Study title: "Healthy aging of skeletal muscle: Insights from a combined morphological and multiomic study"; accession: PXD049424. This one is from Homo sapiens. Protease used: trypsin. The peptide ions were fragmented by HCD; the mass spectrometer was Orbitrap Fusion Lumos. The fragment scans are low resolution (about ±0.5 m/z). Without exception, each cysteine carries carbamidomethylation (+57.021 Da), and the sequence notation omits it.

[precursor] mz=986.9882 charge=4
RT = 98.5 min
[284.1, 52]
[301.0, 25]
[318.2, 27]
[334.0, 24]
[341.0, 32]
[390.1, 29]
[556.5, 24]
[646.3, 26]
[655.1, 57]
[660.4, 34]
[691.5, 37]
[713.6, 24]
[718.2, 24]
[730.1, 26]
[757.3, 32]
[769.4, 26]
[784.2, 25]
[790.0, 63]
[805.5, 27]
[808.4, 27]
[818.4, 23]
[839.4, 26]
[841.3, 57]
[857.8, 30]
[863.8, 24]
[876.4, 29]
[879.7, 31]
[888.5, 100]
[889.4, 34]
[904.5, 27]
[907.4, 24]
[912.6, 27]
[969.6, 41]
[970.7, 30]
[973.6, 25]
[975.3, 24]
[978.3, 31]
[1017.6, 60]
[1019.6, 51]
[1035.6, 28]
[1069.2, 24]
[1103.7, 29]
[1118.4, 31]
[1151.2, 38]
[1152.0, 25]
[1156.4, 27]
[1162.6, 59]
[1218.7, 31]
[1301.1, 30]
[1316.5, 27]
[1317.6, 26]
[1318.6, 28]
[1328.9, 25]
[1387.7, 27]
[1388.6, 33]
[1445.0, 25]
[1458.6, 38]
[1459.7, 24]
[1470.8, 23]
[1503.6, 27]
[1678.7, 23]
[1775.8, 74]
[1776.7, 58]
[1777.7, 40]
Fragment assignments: 390.1 y4, 757.3 y7 +HDD, 904.5 y8 +F, 1017.6 y9 +L, 1316.5 y12 +AEV, 1387.7 y13 +A, 1458.6 y14 +A, 730.1 y14^2+, 1678.7 y16 +GY, 1775.8 y17 +P, 888.5 y17^2+, 969.6 y18^2+ +Y, 1019.6 y19^2+ +V, 1218.7 y23^2+, 1318.6 y25^2+ +EA, 879.7 y25^3+, 1162.6 b22^2+ or y22^2+, 1317.6 y12 M+1, 1459.7 y14 M+1, 1776.7 y17 M+1
Leading candidate: LGHLVSWMGEQAEALGVEVYPGYAAAEVLFHDDGSVK
How sure: good, 90%
Mods: none | Molecular formula: C179H266N44O55S | Error: +3.7 ppm | Intensity explained: 38% | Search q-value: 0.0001 | Source protein: Electron transfer flavoprotein-ubiquinone oxidoreductase, mitochondrial (ETFDH, Q16134) | Residues: 176-212 | Neutral mass: 3943.924 Da